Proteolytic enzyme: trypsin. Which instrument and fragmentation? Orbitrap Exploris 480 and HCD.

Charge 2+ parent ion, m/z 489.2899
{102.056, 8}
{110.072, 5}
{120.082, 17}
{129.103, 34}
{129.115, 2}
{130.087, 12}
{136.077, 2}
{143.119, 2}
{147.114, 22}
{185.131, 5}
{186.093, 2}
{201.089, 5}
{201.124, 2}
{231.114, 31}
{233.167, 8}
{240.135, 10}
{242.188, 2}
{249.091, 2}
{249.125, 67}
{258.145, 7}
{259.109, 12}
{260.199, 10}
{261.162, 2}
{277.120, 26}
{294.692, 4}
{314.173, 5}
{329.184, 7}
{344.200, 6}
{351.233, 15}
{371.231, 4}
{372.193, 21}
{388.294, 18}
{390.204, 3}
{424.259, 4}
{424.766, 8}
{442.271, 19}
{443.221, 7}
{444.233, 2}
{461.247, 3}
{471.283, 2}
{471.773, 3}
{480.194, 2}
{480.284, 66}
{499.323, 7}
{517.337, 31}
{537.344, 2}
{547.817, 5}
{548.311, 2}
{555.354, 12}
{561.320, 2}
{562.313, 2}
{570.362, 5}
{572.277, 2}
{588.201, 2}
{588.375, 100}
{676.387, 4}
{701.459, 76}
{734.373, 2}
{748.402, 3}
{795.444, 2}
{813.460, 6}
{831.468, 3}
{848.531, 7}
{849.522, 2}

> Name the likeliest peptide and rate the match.
EFLAEKIK - 99%

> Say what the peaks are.
y1 147.11 | y2 260.20 | y3 388.29 | y4 517.34 | y5 588.38 | y5++ 294.69 | y6 701.46 | y6++ 351.23 | y7 848.53 | y7++ 424.77 | b2 277.12 | b3 390.20 | b4 461.25 | b7 831.47 | y1-H2O 129.10 | y1-NH3 130.09 | y2-H2O 242.19 | y4-H2O 499.32 | y5-H2O 570.36 | b2-H2O 259.11 | b3-H2O 372.19 | b5-H2O 572.28 | b7-H2O 813.46 | a1 102.06 | a2 249.13 | p-H2O++ 480.28 | internal LA 185.13 | internal AE 201.09 | internal FL-CO 233.17 | internal EK-H2O 240.14 | internal EK 258.15 | internal FL 261.16 | internal LAE 314.17 | internal AEK 329.18 | internal EKI 371.23 | internal LAEK 442.27 | imm. F 120.08

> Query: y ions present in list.
y1, y2, y3, y4, y5, y6 and y7.